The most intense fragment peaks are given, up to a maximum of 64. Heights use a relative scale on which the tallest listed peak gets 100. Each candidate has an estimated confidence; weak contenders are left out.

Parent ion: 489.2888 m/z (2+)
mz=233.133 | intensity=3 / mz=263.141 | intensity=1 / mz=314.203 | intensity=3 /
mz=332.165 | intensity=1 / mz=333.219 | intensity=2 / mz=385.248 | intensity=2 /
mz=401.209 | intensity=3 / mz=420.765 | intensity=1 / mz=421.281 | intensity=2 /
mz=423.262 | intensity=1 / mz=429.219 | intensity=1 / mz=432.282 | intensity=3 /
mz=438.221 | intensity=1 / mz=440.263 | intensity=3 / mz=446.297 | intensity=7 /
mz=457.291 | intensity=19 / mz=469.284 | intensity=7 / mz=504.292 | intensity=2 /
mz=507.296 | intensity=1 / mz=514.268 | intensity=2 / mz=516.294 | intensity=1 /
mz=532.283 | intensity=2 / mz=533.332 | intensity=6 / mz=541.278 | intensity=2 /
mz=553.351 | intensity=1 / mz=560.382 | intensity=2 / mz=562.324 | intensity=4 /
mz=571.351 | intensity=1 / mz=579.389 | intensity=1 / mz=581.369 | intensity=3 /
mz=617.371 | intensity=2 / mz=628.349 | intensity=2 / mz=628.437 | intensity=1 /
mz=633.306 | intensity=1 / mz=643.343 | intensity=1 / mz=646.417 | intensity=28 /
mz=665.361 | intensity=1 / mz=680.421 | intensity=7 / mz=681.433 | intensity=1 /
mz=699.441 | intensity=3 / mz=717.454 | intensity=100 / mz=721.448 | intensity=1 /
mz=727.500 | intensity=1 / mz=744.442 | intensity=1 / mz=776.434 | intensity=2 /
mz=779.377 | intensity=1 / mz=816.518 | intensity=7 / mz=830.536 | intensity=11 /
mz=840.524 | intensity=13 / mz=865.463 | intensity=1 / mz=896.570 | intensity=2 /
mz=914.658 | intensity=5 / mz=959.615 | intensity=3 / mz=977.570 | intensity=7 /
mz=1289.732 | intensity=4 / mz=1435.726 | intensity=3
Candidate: M[Oxidation]LASILVSK
Confidence: 0.99
Error: +0.4 ppm
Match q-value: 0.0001
Neutral mass: 976.563 Da
Stretches of unproven order: S4-I5, S8-K9
Interpreted peaks:
233.13	a2+
332.17	b3+
333.22	y3+
385.25	int. LASI
446.30	y4+
457.29	p-CH4SO++
514.27	b5-H2O+
532.28	b5+
581.37	b6-CH4SO+
646.42	y6+
699.44	y7-H2O+
717.45	y7+
744.44	b7+
830.54	y8+
977.57	p+

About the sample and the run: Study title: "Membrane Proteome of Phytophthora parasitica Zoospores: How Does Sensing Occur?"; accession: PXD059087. Source species: Phytophthora nicotianae. Recorded for this sample: material: zoospore flagella membrane fraction; time: zoospore stage; medium: V8 liquid medium, then 2% water agar for 7 days, zoospores released in water; extract: membrane-enriched (Mem-PER), SDS-PAGE gel band in-gel tryptic digest. Proteolysis: trypsin. Analysis was carried out on timsTOF Pro.